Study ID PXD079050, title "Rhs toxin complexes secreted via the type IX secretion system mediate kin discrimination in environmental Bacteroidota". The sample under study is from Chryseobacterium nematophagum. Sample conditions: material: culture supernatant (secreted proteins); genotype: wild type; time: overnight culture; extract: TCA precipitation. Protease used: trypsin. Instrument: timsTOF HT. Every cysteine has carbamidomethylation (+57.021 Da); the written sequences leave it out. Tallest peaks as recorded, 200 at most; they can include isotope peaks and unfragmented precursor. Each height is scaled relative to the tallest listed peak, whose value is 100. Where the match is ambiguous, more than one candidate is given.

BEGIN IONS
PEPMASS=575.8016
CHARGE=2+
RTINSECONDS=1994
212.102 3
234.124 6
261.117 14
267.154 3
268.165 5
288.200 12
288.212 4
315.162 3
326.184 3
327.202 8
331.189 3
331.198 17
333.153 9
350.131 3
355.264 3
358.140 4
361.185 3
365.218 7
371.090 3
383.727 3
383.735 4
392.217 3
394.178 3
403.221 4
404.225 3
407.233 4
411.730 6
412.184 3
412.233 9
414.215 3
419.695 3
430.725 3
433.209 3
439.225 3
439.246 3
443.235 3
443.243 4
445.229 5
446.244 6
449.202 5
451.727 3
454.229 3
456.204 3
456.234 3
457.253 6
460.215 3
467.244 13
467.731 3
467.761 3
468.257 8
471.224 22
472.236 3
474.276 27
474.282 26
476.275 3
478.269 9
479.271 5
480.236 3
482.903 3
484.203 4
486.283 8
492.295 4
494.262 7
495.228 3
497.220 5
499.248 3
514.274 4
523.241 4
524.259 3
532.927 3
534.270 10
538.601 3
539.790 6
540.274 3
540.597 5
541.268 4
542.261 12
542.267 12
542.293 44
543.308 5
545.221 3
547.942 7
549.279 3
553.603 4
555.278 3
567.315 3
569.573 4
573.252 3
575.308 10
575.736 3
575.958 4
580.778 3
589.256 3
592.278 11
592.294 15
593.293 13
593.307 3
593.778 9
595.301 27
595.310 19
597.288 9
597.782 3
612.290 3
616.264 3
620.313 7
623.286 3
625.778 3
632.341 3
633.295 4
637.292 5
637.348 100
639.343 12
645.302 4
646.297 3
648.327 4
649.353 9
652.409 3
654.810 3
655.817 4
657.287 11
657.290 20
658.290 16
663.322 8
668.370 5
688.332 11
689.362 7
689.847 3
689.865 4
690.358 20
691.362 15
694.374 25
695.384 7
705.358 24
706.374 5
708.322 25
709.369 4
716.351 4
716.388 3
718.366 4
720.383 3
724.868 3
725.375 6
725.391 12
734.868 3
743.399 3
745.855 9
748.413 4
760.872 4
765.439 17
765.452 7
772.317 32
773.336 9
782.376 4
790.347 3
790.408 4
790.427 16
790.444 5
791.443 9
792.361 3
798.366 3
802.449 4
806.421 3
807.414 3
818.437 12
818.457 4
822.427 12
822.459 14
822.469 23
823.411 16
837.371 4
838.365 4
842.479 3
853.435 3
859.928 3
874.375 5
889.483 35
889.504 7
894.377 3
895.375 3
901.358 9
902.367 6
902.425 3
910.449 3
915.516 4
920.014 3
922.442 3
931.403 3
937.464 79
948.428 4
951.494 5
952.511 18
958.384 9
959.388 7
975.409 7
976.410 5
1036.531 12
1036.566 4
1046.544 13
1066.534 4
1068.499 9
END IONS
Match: NFAIYPNPSK (confidence 0.99)
Modified residues: none
Molecular formula: C54H79N13O15
Precursor mass error: +5.9 ppm
Backbone bonds with an ion: 6 of 9
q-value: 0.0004
Observed mass: 1149.589 Da
Residues the ladder does not order: P6-N7, P8-K10
Fragment matches: 331.20 y3 | 542.29 y5 | 705.36 y6 | 818.44 y7 | 889.48 y8 | 1036.53 y9 | 333.15 b3 | 446.24 b4 | 592.28 b5-NH3 | 688.33 b6-H2O | 234.12 a2